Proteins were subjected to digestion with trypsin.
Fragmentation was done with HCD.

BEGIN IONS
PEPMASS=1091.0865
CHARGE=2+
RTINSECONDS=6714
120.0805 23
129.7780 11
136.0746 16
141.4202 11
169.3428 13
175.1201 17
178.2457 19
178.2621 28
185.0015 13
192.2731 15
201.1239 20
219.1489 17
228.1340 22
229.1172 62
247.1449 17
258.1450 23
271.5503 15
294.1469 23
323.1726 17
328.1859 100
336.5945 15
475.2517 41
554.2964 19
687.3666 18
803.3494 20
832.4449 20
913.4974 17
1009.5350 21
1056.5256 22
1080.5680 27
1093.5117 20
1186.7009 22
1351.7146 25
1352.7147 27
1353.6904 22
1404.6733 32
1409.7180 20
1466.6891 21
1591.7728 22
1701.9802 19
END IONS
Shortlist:
  DIVFVQQTGLALAAAEFLM[Oxidation]K, 90%
Chemical formula: C100H161N23O29S
Calculated monoisotopic mass: 2180.1551 Da
Mass error: +1.5 ppm
Share of listed intensity explained: 42%
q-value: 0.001
Neutral mass: 2180.158 Da
Order not shown by the fragments: D1-I2, V5-Q7, T8-L10, L12-E16, F17-L18, M19-K20
Identified fragments: 294.15 is y2; 554.30 is y4; 1009.54 is y9; 1080.57 is y10; 1351.71 is y13; 229.12 is b2; 328.19 is b3; 475.25 is b4; 201.12 is a2; 120.08 is immonium F; 1352.71 is y13 13C